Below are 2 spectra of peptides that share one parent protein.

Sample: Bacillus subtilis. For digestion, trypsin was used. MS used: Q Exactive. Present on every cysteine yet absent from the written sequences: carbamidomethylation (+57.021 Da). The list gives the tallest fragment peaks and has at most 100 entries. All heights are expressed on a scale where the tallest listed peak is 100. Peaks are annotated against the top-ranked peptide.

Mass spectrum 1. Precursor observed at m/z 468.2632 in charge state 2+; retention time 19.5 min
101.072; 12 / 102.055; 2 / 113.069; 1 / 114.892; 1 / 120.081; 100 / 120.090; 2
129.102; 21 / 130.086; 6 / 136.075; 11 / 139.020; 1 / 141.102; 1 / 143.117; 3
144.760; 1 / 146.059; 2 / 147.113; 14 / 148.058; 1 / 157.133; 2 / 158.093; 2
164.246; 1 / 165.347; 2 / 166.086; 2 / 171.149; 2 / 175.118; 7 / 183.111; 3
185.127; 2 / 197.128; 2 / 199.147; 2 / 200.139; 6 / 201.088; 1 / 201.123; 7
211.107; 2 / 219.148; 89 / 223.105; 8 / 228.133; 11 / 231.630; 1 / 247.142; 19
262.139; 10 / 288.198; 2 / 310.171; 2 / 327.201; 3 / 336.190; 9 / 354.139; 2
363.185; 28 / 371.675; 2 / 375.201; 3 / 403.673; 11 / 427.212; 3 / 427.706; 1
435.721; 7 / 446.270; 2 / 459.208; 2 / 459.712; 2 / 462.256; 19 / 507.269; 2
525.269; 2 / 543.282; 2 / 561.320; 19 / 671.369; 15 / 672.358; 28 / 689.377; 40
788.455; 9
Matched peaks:
y1: 147.113
y2: 262.139
y3: 363.185
y4: 462.256
y4++: 231.630
y5: 561.320
y6: 689.377
y7: 788.455
b2: 247.142
b3: 375.201
y1-H2O: 129.102
y1-NH3: 130.086
y6-H2O: 671.369
y6-NH3: 672.358
y6-H2O++: 336.190
a2: 219.148
internal-VT-H2O: 183.111
internal-VQ-CO: 200.139
internal-VT: 201.123
internal-VQ: 228.133
internal-VQV: 327.201
Imm-Q: 101.072
Imm-F: 120.081
Putative peptide: FVQVVTDK (0.99)

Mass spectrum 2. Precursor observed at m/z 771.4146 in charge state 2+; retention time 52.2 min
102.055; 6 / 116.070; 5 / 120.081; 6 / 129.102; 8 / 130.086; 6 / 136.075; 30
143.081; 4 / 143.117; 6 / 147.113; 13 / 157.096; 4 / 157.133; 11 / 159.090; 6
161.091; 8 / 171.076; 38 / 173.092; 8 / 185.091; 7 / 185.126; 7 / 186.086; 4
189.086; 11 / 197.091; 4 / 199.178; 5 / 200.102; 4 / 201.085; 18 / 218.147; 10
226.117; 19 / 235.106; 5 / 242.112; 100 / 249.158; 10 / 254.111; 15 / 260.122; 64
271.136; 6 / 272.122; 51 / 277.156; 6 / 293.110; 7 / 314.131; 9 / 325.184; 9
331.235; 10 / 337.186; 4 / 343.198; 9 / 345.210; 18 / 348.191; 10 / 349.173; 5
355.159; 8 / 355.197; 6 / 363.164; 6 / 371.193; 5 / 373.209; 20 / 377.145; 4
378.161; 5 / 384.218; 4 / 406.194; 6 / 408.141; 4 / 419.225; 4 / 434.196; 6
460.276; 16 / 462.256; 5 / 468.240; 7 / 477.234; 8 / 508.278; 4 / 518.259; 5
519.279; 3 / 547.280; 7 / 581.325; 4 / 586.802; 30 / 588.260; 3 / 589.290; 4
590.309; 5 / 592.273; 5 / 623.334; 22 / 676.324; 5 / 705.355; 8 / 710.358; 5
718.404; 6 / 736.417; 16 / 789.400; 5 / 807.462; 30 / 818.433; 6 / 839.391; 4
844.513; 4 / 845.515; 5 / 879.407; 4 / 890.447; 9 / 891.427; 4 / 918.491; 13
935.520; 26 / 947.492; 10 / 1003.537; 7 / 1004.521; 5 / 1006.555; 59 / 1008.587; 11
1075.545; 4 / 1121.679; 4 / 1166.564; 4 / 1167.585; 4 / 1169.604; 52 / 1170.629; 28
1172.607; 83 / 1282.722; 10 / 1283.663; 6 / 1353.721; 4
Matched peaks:
y1: 147.113
y2: 218.147
y3: 331.235
y4: 460.276
y5: 623.334
y6: 736.417
y7: 807.462
y8: 935.520
y9: 1006.555
y10: 1169.604
y11: 1282.722
y12: 1353.721
b2: 189.086
b3: 260.122
b4: 373.209
y1-H2O: 129.102
y1-NH3: 130.086
y6-H2O: 718.404
y8-NH3: 918.491
b2-H2O: 171.076
b3-H2O: 242.112
b4-H2O: 355.197
b5-H2O: 518.259
b6-H2O: 589.290
a2: 161.091
a4: 345.210
internal-AL-CO: 157.133
internal-TA: 173.092
internal-AL: 185.126
internal-AQ: 200.102
internal-YA: 235.106
internal-LY-CO: 249.158
internal-LY: 277.156
internal-YE: 293.110
internal-ALY: 348.191
internal-YAQ: 363.164
internal-IYE: 406.194
internal-ALYA: 419.225
internal-AIYE: 477.234
internal-IYEL: 519.279
Imm-E: 102.055
Imm-Y: 136.075
Putative peptide: STALYAQAIYELAK (0.99)

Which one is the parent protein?
Putative dipeptidase YtjP (ytjP, O34944).

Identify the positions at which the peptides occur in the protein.
FVQVVTDK (298-305), STALYAQAIYELAK (450-463).

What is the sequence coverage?
Together they cover 22 out of 463 residues (5%).